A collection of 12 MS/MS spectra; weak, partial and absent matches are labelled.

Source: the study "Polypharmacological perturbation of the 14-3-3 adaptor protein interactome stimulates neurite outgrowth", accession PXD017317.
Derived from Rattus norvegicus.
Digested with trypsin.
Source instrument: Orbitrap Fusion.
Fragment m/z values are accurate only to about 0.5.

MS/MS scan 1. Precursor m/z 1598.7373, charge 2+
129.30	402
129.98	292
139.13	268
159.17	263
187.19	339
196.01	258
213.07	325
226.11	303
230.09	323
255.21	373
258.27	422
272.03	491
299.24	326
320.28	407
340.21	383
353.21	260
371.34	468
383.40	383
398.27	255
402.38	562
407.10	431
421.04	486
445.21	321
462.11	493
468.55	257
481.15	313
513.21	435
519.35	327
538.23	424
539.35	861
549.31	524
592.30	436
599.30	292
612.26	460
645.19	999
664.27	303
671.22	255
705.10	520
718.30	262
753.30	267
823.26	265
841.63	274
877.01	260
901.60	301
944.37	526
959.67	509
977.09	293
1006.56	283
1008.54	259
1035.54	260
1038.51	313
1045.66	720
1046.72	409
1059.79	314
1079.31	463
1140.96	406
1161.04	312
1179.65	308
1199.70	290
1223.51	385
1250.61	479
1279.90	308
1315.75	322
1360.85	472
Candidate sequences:
  SGAWFFGSGPQQPSQDGTLSDTATGAGSEVPR via the M+1 peak (prob. 0.90)
Modified residues: none
Chemical formula: C137H203N39O50
Bonds covered: 9 of 31
Precursor neutral mass: 3195.460 Da (M+1 peak)
Residues the ladder does not order: S1-W4, F6-G7, S8-Q12, P13-T18, L19-D21, A23-E29, P31-R32
Peak identities: 159.17 [W immonium] | 272.03 [y2] | 353.21 [y3-H2O] | 371.34 [y3] | 402.38 [b4] | 549.31 [b5] | 753.30 [b7] | 944.37 [y10] | 1045.66 [y11] | 1046.72 [y11 isotope] | 1250.61 [b12] | 1360.85 [y14]

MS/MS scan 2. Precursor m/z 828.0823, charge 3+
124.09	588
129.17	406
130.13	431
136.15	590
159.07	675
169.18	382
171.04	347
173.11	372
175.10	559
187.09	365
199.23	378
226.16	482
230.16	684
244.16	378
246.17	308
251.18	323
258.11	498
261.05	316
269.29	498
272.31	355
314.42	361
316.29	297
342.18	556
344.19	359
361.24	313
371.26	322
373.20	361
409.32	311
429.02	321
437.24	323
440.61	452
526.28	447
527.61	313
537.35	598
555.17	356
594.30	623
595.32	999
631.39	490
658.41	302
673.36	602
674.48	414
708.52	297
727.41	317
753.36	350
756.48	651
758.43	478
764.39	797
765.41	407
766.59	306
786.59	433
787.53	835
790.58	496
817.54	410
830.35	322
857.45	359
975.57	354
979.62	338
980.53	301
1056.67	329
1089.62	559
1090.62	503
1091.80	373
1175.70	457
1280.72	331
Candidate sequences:
  RNSPAFLSTDLGDEDVGLGPPAPR via the M+1 peak (prob. 0.45)
Precursor neutral mass: 2481.225 Da (M+1 peak)
Peak identities: 129.17 [a1] | 136.15 [b2 2+] | 175.10 [y1] | 272.31 [y2] | 437.24 [b8 2+ or b4-H2O] | 526.28 [b5] | 537.35 [y5] | 594.30 [y6] | 673.36 [b6] | 764.39 [y8] | 765.41 [y8 isotope] | 1089.62 [b10]

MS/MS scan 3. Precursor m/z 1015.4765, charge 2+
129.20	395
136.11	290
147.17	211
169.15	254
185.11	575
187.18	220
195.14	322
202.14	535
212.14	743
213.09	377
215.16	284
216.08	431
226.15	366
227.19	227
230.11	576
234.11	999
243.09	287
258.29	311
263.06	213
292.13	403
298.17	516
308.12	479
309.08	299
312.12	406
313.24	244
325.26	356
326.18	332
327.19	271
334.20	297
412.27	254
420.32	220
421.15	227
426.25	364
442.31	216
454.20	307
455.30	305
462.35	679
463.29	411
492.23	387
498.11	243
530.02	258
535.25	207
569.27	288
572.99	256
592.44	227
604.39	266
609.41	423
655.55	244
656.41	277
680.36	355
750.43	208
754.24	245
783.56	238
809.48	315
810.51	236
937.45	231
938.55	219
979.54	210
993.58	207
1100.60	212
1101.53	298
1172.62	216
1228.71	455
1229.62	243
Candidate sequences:
  QTIENSQGAYQEAFDISK via the M+1 peak (prob. 0.75)
  QTIENSQGAYQ(deam)EAFDISK (prob. 0.10)
The 1 Da shift has two readings: isotope or deamidation.
Precursor neutral mass: 2028.938 Da (M+1 peak)
Peak identities, taking the likeliest candidate: 129.20 [y1-H2O] | 136.11 [Y immonium] | 147.17 [y1] | 202.14 [a2] | 212.14 [b2-H2O] | 230.11 [b2] | 234.11 [y2] | 325.26 [b3-H2O] | 454.20 [b4-H2O] | 462.35 [y4] | 569.27 [b5-NH3] | 592.44 [y5-NH3] | 609.41 [y5] | 655.55 [b6-H2O] | 656.41 [b6-NH3] | 680.36 [y6] | 783.56 [b7-H2O] | 809.48 [y7] | 937.45 [y8] | 1100.60 [y9] | 1228.71 [y11] | 1229.62 [y11 isotope]

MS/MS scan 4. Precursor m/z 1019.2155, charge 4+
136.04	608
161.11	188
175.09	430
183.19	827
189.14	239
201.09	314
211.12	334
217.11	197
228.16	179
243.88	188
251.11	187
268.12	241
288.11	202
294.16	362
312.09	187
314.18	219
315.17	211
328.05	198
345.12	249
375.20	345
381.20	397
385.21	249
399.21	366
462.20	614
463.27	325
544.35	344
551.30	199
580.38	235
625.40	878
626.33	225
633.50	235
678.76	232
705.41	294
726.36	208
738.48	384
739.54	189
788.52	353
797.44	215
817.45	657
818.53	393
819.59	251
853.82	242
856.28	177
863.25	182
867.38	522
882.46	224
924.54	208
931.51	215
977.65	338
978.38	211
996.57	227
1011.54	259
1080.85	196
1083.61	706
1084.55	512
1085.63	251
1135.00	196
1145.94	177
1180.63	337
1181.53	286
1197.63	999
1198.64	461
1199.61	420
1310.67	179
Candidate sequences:
  TSPLTSPTNC(cam)SHGGLSPSMLDYDTENLNSEEIYSSLR via the M+1 peak (prob. 0.80)
  TSPLTSPTN(deam)C(cam)SHGGLSPSMLDYDTENLNSEEIYSSLR (prob. 0.05)
The 1 Da shift has two readings: isotope or deamidation.
Precursor neutral mass: 4072.833 Da (M+1 peak)
Peak identities, taking the likeliest candidate: 136.04 [Y immonium] | 161.11 [a2] | 175.09 [y1] | 189.14 [b2] | 268.12 [b3-H2O] | 288.11 [y2] | 375.20 [y3] | 381.20 [b4-H2O] | 399.21 [b4] | 462.20 [y4] | 625.40 [y5] | 626.33 [y5 isotope] | 738.48 [y6] | 739.54 [y6 isotope] | 867.38 [y7] | 882.46 [b9-NH3 or b18-H2O 2+] | 978.38 [y8-H2O] | 996.57 [y8] | 1080.85 [y18 2+] | 1083.61 [y9] | 1084.55 [y9 isotope] | 1197.63 [y10] | 1198.64 [y10 isotope] | 1310.67 [y11]

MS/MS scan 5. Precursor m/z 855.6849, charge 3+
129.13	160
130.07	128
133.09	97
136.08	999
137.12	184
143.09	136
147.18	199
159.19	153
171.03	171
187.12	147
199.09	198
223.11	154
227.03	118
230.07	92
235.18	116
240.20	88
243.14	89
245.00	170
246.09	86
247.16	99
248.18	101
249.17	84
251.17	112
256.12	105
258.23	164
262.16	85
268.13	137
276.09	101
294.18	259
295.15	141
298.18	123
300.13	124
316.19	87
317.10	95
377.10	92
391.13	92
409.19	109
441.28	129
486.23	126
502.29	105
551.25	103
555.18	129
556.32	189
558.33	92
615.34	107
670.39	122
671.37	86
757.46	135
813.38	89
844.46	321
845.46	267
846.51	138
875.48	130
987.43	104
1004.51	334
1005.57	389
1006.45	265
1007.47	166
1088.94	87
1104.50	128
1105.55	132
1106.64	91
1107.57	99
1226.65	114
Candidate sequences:
  IGSMDELEEGESYVC(cam)SSDNFFK plus a sodium ion in place of a proton (+21.982 Da), site not determined (prob. 0.90)
Precursor neutral mass: 2564.033 Da
Peak identities: 129.13 [y1-H2O] | 136.08 [Y immonium] | 143.09 [a2] | 147.18 [y1] | 240.20 [b3-H2O] | 258.23 [b3] | 294.18 [y2] | 441.28 [y3] | 486.23 [b5-H2O] | 615.34 [b6-H2O] | 670.39 [y5] | 757.46 [y6] | 844.46 [y7] | 875.48 [b8] | 987.43 [y8-NH3 or b9-NH3] | 1004.51 [y8 or b9] | 1005.57 [b18 2+] | 1088.94 [y18 2+] | 1226.65 [y21 2+]

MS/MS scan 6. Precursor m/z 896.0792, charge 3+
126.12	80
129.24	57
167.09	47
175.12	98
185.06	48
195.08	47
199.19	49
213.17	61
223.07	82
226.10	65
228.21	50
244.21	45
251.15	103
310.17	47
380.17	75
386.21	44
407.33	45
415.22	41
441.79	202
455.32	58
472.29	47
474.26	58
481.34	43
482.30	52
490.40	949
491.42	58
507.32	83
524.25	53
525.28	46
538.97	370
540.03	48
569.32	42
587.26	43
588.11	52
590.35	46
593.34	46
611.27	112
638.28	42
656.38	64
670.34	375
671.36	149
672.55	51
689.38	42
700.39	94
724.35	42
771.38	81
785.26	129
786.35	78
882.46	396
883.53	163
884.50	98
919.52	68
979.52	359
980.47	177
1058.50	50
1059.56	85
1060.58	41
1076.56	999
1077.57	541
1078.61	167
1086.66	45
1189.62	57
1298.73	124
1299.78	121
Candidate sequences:
  SS(ph)STGNLLDKDDLALPPPDYGTSSR (prob. 0.30)
  S(ph)SSTGNLLDKDDLALPPPDYGTSSR (prob. 0.25)
  SSS(ph)TGNLLDKDDLALPPPDYGTSSR (prob. 0.25)
  SSST(ph)GNLLDKDDLALPPPDYGTSSR (prob. 0.15)
These differ only in where the modification sits.
Precursor neutral mass: 2685.216 Da
Peak identities, taking the likeliest candidate: 175.12 [y1] | 415.22 [a4] | 441.79 [y8 2+] | 490.40 [y9 2+] | 507.32 [y5] | 538.97 [y10 2+] | 670.34 [y6] | 671.36 [y6 isotope] | 700.39 [b14-H3PO4 2+] | 785.26 [y7] | 786.35 [y7 isotope] | 882.46 [y8] | 883.53 [y8 isotope] | 979.52 [y9] | 1058.50 [y10-H2O] | 1059.56 [y10-NH3] | 1060.58 [y10-NH3 isotope] | 1076.56 [y10] | 1077.57 [y10 isotope] | 1189.62 [y11]

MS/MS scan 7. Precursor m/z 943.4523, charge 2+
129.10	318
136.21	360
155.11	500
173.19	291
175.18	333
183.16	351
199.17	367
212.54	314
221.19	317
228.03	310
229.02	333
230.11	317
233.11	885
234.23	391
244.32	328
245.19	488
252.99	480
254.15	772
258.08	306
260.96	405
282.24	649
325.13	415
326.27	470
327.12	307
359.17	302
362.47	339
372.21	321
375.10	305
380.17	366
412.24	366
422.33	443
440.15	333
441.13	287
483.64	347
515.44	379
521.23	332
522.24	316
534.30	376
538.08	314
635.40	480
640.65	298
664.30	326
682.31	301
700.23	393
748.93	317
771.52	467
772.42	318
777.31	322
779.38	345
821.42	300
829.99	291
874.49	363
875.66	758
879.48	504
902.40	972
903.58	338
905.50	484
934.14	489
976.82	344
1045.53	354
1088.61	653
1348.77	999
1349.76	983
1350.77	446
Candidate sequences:
  AKHQASESQPDAPPHER via the M+1 peak (prob. 0.70)
  IFGC(cam)SEC(cam)EKLFRSPR (prob. 0.15)
More than one sequence is compatible with the scan.
Precursor neutral mass: 1884.890 Da (M+1 peak)
Peak identities, taking the likeliest candidate: 175.18 [y1] | 183.16 [b2-NH3] | 538.08 [y4] | 635.40 [y5] | 821.42 [y7] | 934.14 [precursor-H2O 2+]

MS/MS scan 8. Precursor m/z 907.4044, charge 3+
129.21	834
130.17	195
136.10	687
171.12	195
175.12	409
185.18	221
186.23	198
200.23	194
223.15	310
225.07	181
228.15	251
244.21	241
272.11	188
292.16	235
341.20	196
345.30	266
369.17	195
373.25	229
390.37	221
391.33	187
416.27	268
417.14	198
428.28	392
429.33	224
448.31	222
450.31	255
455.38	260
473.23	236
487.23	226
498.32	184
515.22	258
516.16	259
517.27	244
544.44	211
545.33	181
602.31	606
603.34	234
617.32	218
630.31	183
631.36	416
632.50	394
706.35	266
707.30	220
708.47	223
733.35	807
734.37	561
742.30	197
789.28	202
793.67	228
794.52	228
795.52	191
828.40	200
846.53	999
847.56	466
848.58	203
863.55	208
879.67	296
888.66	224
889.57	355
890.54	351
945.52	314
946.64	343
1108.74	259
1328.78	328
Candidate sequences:
  SYKAPC(cam)TC(cam)GGGDNDQYVLMSSPVGR via the M+1 peak (prob. 0.98)
Modified residues: carbamidomethylation on C6 and carbamidomethylation on C8
Chemical formula: C112H175N33O40S3
Bonds covered: 9 of 24
Precursor neutral mass: 2719.191 Da (M+1 peak)
Residues the ladder does not order: S1-A4, P5-D14, Q15-Y16, P22-G24
Peak identities: 136.10 [Y immonium] | 175.12 [y1] | 223.15 [a2] | 428.28 [y4] | 450.31 [b4] | 473.23 [y9 2+] | 498.32 [y5-NH3] | 515.22 [y5] | 602.31 [y6] | 603.34 [y6 isotope] | 733.35 [y7] | 742.30 [b14 2+] | 828.40 [y8-H2O] | 846.53 [y8] | 847.56 [y8 isotope] | 945.52 [y9]

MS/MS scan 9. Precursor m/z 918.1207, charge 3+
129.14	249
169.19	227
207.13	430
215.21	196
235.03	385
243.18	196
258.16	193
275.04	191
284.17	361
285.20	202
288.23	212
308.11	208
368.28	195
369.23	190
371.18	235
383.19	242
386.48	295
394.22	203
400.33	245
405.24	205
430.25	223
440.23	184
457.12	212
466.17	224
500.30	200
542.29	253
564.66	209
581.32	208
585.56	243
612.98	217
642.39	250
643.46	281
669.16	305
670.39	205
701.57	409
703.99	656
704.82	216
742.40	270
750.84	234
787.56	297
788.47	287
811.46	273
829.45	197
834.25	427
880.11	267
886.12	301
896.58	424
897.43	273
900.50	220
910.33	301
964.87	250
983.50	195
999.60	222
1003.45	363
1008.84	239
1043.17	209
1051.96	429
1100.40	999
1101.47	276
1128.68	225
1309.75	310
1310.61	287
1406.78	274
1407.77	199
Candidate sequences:
  SFLGSPAAMSPADLPPSTQPLTEGSHR via the M+1 peak (prob. 0.75)
Precursor neutral mass: 2751.340 Da (M+1 peak)
Peak identities: 207.13 [a2] | 235.03 [b2] | 400.33 [y7 2+] | 405.24 [b4] | 585.56 [y5] | 642.39 [b7-H2O] | 703.99 [y13 2+] | 896.58 [y8] | 897.43 [y8 isotope] | 1309.75 [y12] | 1310.61 [y12 isotope] | 1406.78 [y13] | 1407.77 [y13 isotope]

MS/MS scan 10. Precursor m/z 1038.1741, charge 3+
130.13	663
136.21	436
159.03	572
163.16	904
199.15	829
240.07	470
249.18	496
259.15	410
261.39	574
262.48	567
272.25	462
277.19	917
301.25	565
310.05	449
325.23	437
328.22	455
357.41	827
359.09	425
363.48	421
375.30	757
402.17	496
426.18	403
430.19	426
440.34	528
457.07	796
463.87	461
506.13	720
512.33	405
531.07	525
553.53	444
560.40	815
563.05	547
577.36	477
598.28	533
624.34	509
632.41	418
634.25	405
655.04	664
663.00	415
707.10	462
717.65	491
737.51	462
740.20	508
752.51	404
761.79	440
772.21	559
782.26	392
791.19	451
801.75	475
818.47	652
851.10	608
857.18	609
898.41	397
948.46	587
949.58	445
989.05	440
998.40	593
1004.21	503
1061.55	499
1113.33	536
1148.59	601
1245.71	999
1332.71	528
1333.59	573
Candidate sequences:
  VVEEVQSGGIFNMIFESPSLC(cam)ASGSEPLK via the M+1 peak (prob. 0.90)
Modified residues: carbamidomethylation on C21
Chemical formula: C136H215N33O46S2
Bonds covered: 10 of 28
Precursor neutral mass: 3111.500 Da (M+1 peak)
Residues the ladder does not order: E4-I10, F11-I14, F15-E16, C21-E26, P27-K29
Peak identities: 199.15 [b2] | 328.22 [b3] | 357.41 [y3] | 752.51 [b14 2+] | 948.46 [y9] | 949.58 [y9 isotope] | 998.40 [b10] | 1061.55 [y10] | 1148.59 [y11] | 1245.71 [y12] | 1332.71 [y13]

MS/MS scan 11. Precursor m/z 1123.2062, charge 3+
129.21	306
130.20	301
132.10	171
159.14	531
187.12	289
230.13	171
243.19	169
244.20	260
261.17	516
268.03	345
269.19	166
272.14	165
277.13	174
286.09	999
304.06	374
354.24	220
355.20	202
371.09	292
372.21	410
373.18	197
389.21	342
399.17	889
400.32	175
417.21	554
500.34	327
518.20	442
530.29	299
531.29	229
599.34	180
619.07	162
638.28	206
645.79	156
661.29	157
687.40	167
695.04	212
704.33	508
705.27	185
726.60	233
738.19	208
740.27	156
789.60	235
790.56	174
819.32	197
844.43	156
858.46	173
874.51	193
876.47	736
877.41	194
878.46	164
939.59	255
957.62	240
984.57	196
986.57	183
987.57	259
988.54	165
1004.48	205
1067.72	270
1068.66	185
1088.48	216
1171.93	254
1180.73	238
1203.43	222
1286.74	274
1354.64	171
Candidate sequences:
  DSTLIMQLLRDNLTLWTSDM(ox)QGDGEEQNK (prob. 0.90)
Modified residues: oxidation on M20
Chemical formula: C140H227N39O53S2
Bonds covered: 14 of 28
Precursor neutral mass: 3366.597 Da
Residues the ladder does not order: D1-T3, Q7-D11, L13-W16, T17-M20, G24-E25, N28-K29
Peak identities: 159.14 [W immonium] | 243.19 [y2-H2O] | 261.17 [y2] | 286.09 [b3-H2O] | 304.06 [b3] | 372.21 [y3-NH3] | 389.21 [y3] | 399.17 [b4-H2O] | 400.32 [b4-H2O isotope] | 417.21 [b4] | 518.20 [y4] | 530.29 [b5] | 661.29 [b6] | 704.33 [y6] | 705.27 [y6 isotope] | 819.32 [y7] | 858.46 [y8-H2O] | 874.51 [a8] | 876.47 [y8] | 957.62 [b16 2+] | 984.57 [y17 2+] | 987.57 [a9] | 1004.48 [y9] | 1286.74 [b11]

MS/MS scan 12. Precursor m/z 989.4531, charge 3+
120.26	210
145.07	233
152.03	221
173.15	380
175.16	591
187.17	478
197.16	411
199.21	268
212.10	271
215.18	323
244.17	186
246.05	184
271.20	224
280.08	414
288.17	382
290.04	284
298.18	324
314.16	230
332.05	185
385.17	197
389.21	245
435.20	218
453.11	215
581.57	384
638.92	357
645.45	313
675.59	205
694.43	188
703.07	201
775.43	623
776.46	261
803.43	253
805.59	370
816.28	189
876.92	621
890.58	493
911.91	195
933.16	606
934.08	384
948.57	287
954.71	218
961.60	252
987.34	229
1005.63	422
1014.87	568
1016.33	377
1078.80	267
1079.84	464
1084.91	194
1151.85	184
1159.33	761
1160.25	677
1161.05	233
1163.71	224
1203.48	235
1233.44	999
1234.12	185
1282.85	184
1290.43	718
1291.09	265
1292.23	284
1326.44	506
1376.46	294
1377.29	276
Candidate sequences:
  LTTADFC(cam)EYLFQ(deam)AEDRDDMLGWIR (prob. 0.90)
Modified residues: carbamidomethylation on C7 and deamidation on Q12
Chemical formula: C131H192N32O43S2
Bonds covered: 16 of 23
Precursor neutral mass: 2965.337 Da
Residues the ladder does not order: L1-T2, Y9-L10, Q12-E14, M19-W22
Peak identities: 120.26 [F immonium] | 175.16 [y1] | 187.17 [a2] | 197.16 [b2-H2O] | 215.18 [b2] | 271.20 [y2-NH3] | 288.17 [y2] | 298.18 [b3-H2O] | 581.57 [y9 2+] | 638.92 [y10 2+] | 775.43 [y6] | 776.46 [y6 isotope] | 803.43 [y13 2+] | 876.92 [y14 2+] | 890.58 [y7] | 1005.63 [y8] | 1014.87 [y16 2+] | 1079.84 [y17 2+] | 1159.33 [y18 2+] | 1233.44 [y19 2+] | 1290.43 [y20 2+] | 1326.44 [y21 2+] | 1376.46 [y22 2+]